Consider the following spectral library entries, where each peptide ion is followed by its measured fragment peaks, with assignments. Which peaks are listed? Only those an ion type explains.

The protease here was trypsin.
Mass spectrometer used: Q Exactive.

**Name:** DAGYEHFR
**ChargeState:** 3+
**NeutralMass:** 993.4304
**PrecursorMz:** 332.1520
ProductMz	Abund	Annotation
110.07	31.4	H immonium
120.08	100.0	F immonium
136.08	82.0	Y immonium
159.08	23.5	a2
175.12	32.0	y1
292.13	5.1	internal AGY
305.16	4.1	y2-NH3
322.19	19.6	y2
459.25	26.5	y3
570.28	12.5	y4-H2O
588.29	16.9	y4
How sure: 99%

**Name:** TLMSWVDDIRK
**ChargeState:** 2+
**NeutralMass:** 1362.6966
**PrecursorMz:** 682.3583
ProductMz	Abund	Annotation
104.05	11.6	M immonium
129.10	3.7	y1-H2O
130.09	1.3	y1-NH3
147.11	2.2	y1
159.09	14.2	W immonium
187.14	100.0	a2
191.08	2.0	internal MS-CO
197.13	1.3	b2-H2O
215.14	45.7	b2
217.14	2.0	internal LM-CO
219.08	4.0	internal MS
245.13	1.1	internal LM
246.12	5.8	internal SW-CO
270.19	1.9	internal IR
274.12	7.4	internal SW
286.19	2.6	y2-NH3
303.22	4.1	y2
330.13	1.5	internal VDD
332.16	1.2	internal LMS
346.18	2.4	b3
387.15	4.2	internal MSW-H2O
399.27	2.5	y3-NH3
405.16	1.7	internal MSW
415.21	2.1	b4-H2O
416.30	49.1	y3
509.77	1.9	y8++
514.30	1.4	y4-NH3
531.33	13.1	y4
646.35	14.2	y5
745.42	23.4	y6
914.48	2.9	y7-NH3
931.50	22.3	y7
1000.53	1.6	y8-H2O
1001.51	1.9	y8-NH3
1018.54	39.2	y8
1131.56	4.6	y9-H2O
1149.57	34.4	y9
How sure: 99%

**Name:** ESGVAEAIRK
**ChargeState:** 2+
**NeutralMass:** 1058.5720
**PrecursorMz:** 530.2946
ProductMz	Abund	Annotation
102.06	5.1	a1
129.10	56.3	y1-H2O
157.10	4.7	internal GV
189.09	7.8	a2
199.07	13.6	b2-H2O
201.09	4.0	internal AE
217.08	2.7	b2
244.13	5.6	internal SGV
256.09	10.9	b3-H2O
272.12	4.0	internal AEA
274.10	11.1	b3
286.19	4.5	y2-NH3
303.21	3.8	y2
344.21	4.7	y6++
355.16	4.6	b4-H2O
487.33	23.8	y4
616.38	33.7	y5
687.41	100.0	y6
843.50	14.9	y8
How sure: 99%

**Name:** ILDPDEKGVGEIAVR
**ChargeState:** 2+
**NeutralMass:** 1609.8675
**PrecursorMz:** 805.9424
ProductMz	Abund	Annotation
175.12	19.0	y1
185.09	7.6	internal DP-CO
199.18	18.6	a2
213.09	19.1	internal DP
227.18	5.2	b2
240.13	10.1	internal EK-H2O
245.08	1.4	internal DE
258.15	1.5	internal EK
274.19	1.7	y2
328.11	7.7	internal DPD
342.13	13.8	internal PDE
342.20	9.4	b3
345.23	2.8	y3
457.16	3.9	internal DPDE
458.31	10.7	y4
464.79	2.2	y9++
470.23	5.7	internal PDEK
644.37	26.1	y6
743.44	10.5	y7
800.47	83.7	y8
928.56	22.1	y9
1039.59	4.3	y10-H2O
1057.60	24.1	y10
1172.62	10.4	y11
1269.68	100.0	y12
1384.69	4.5	y13
How sure: 99%